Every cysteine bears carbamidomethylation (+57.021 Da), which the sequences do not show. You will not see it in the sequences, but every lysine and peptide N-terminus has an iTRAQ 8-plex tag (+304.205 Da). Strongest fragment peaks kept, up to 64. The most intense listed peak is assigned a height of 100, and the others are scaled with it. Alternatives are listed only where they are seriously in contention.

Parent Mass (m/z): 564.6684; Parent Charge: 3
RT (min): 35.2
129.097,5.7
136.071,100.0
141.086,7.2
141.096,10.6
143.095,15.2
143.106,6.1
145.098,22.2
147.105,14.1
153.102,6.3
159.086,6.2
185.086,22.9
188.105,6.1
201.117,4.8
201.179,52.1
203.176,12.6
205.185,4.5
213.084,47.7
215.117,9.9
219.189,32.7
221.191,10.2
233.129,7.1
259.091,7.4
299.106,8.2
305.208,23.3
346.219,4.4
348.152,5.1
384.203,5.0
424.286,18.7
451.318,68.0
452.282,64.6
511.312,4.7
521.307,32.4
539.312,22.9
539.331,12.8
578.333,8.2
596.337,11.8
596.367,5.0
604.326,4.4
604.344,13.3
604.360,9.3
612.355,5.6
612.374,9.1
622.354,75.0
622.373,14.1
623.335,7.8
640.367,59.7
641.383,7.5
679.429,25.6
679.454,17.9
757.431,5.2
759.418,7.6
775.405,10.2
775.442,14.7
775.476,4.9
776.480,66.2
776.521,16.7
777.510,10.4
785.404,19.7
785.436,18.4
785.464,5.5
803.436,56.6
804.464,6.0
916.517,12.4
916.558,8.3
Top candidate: FSTYLPDIK
Posterior probability: 60%
Also possible: FSTYLPDLK [40%]
Leucine and isoleucine cannot be told apart here.
Observed mass: 1690.983 Da
Fragment assignments for the leading candidate:
622.354 → b3-H2O+
451.318 → y1+
776.480 → y4+
452.282 → b1+
640.367 → b3+
803.436 → b4+
521.307 → b2-H2O+
679.429 → y3+
539.312 → b2+
785.404 → b4-H2O+
424.286 → a1+
916.517 → b5+
612.374 → a3+
612.355 → y8-NH3++
511.312 → a2+

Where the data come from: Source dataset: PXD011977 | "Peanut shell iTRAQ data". Source organism: Arachis hypogaea. Conditions of this sample: run type: fraction series; material: shell; extract: high-pH reversed-phase peptide fraction; itraq channels: mixed treatment conditions. Protease used: trypsin. Instrument for these spectra: TripleTOF 5600.